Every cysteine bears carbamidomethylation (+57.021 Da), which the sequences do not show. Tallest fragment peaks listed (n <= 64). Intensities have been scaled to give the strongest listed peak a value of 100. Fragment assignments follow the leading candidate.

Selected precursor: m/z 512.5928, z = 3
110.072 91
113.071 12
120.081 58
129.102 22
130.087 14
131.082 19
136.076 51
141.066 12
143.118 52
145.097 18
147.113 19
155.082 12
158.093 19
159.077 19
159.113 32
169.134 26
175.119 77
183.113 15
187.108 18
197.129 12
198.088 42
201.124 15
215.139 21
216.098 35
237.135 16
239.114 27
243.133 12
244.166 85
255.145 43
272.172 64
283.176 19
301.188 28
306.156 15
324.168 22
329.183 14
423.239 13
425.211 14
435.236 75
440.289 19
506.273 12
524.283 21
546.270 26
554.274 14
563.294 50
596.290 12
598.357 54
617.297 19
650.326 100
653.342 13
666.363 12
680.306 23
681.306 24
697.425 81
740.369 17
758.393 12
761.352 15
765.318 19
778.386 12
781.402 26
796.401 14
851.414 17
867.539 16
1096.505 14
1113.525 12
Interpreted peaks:
175.119,y1
272.172,y2
435.236,y3
563.294,y4
650.326,y5
778.386,y6
1113.525,y9
187.108,b2
423.239,b4
524.283,b5
158.093,y1-NH3
255.145,y2-NH3
546.270,y4-NH3
761.352,y6-NH3
1096.505,y9-NH3
506.273,b5-H2O
653.342,b6-H2O
740.369,b7-H2O
159.113,a2
237.135,internal VH
239.114,internal HT
306.156,internal SVH-H2O
324.168,internal SVH
110.072,imm(H)
120.081,imm(F)
136.076,imm(Y)
Candidate: VSVHTFSQSQYPR
Confidence: 0.95
Modified residues: none
Mass error: +2.4 ppm
Intensity explained: 50%
Backbone bonds with an ion: 9 of 12
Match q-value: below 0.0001
Observed mass: 1534.757 Da
Probably co-isolated: GTGIVSAPVPK, 2+, precursor 513.30. Ions: y1 147.113, b2 159.077, b3 216.098, y2 244.166, b4 329.183, y4 440.289, y6 598.357, y7 697.425

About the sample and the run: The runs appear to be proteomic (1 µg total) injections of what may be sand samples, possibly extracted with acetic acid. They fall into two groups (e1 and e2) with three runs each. The digesting enzyme was trypsin. The data were collected using HCD fragmentation.